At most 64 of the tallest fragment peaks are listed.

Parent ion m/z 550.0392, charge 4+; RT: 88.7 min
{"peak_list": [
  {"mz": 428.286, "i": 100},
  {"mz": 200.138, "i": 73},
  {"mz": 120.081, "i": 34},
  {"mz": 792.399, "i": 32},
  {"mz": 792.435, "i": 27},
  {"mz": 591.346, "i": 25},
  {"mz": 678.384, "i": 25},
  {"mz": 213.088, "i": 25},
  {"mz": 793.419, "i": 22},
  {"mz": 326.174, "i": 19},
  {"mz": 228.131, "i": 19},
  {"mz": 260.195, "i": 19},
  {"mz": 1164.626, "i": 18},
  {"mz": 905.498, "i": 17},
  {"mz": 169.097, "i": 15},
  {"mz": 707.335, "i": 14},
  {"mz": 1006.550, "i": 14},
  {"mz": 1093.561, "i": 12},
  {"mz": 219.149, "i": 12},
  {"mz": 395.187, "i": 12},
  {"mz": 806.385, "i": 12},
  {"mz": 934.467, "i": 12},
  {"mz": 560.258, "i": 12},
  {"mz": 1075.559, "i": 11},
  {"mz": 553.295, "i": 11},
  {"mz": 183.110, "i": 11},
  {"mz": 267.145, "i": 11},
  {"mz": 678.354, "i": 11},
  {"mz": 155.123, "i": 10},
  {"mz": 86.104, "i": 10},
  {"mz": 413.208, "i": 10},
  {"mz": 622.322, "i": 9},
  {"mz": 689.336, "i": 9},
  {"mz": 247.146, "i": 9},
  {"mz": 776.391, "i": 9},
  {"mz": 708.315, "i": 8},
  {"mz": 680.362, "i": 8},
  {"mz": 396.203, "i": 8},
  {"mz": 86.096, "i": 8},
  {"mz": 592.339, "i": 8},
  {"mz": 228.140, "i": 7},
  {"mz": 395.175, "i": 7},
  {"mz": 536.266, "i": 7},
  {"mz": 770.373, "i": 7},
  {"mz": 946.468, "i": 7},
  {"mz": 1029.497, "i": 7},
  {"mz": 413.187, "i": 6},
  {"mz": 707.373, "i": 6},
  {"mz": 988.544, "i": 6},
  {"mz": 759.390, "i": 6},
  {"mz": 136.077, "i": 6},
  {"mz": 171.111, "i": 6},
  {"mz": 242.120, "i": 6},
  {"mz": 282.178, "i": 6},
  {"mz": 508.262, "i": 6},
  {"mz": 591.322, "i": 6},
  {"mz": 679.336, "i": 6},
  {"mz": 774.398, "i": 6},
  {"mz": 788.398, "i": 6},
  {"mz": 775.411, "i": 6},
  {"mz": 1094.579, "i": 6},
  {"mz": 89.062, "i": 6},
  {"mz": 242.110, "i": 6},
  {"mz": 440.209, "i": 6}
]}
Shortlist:
  NLPDLSFFVASTLNSYPALK (99%)
Mass error: -8.6 ppm | Share of listed intensity explained: 62% | Cleavages seen: 13 of 19 | Observed mass: 2196.128 Da
Peaks accounted for:
260.195,y2 +LK
428.286,y4 +PA
591.346,y5 +Y
678.384,y6 +S
792.435,y7 +N
905.498,y8 +L
1006.550,y9 +T
1093.561,y10 +S
1164.626,y11 +A
228.131,b2 +NL
440.209,b4 +PD
553.295,b5 +L
934.467,b8 +SFF
774.398,y7-H2O
775.411,y7-NH3
988.544,y9-H2O
1075.559,y10-H2O
536.266,b5-NH3
622.322,b6-H2O
770.373,b7-NH3
200.138,a2
169.097,internal PA
171.111,internal VA
213.088,internal PD
282.178,internal PAL
707.335,internal PDLSFF
86.096,imm(L/I)
120.081,imm(F)
136.077,imm(Y)

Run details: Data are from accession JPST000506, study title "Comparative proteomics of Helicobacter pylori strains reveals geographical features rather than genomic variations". Sample conditions: organism: Helicobacter pylori. Protease used: trypsin.